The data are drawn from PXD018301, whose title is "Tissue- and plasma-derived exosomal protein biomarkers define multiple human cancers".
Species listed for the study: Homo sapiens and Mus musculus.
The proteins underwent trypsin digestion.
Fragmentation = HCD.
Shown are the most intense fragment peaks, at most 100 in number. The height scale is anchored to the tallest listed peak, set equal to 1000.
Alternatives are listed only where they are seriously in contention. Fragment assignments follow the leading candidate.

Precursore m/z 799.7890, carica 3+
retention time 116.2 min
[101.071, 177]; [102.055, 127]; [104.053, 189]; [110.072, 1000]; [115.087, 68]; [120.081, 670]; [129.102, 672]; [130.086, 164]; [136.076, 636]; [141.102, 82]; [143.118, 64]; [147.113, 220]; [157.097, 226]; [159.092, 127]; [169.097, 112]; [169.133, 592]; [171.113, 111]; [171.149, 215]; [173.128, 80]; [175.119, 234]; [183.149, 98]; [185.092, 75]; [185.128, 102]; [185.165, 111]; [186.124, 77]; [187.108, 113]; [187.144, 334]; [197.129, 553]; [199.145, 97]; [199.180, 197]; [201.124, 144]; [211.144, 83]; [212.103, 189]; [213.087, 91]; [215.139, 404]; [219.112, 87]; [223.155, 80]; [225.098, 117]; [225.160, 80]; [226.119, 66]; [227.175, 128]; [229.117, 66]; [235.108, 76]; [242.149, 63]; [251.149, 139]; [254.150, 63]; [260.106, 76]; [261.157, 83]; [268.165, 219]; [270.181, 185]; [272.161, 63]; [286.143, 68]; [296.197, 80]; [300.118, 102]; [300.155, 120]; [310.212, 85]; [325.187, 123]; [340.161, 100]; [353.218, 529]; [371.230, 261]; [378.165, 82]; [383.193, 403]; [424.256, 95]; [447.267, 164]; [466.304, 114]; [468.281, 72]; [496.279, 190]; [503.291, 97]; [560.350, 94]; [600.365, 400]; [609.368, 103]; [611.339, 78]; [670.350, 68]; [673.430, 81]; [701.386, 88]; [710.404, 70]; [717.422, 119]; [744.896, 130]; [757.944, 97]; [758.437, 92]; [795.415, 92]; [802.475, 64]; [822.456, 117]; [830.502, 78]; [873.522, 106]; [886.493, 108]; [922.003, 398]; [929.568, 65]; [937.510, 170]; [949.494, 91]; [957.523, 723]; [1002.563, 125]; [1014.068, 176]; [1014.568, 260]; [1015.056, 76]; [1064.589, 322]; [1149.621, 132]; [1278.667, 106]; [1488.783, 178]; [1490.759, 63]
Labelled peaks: 175.119 = y1 +R, 503.291 = y5, 717.422 = y7 +TL, 830.502 = y8 +I, 929.568 = y9 +V, 600.365 = y11++ +NR, 701.386 = y13++ +SD, 757.944 = y14++ +L, 822.456 = y15++ +E, 886.493 = y16++ +Q, 922.003 = y17++ +A, 957.523 = y18++ +A, 1014.068 = y19++ +I, 1064.589 = y20++ +T, 157.097 = b2 +GV, 270.181 = b3 +I, 371.230 = b4 +T, 353.218 = b4-H2O, 466.304 = b5-H2O, 129.102 = a2, 242.149 = int. LAG, 254.150 = int. SLA-H2O, 272.161 = int. SLA, 101.071 = immonium Q, 102.055 = immonium E, 1014.568 = y19++ M+1
Assignment: GVITIAAQELSDNRVITLSLAGR
P(correct): 99%
Could also be: -
Mods: none; Formula: C103H181N31O34; Explained intensity: 33%; Bonds covered: 15 of 22; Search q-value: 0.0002; From protein: Copine-2 (Cpne2, P59108); Residues whose order the peaks leave open: G1-V2, S11-D12, N13-R14, T17-L18, S19-G22